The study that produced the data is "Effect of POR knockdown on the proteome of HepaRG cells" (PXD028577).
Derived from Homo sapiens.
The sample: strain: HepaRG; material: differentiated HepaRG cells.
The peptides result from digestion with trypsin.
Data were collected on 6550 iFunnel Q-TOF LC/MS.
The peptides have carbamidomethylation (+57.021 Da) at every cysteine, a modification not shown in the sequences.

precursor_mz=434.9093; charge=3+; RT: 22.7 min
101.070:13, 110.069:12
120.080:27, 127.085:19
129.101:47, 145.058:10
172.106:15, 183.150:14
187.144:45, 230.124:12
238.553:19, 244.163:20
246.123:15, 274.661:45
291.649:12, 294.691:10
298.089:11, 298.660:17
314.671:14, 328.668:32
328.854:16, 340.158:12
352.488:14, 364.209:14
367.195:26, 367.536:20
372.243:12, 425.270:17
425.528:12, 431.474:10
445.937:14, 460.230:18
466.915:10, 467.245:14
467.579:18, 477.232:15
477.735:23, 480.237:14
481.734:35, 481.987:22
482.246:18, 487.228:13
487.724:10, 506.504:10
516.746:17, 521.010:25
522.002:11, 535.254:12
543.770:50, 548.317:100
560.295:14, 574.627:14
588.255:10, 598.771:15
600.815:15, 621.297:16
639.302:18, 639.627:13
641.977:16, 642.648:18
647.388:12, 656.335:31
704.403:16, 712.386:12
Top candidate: none found
Precursor neutral mass: 1301.706 Da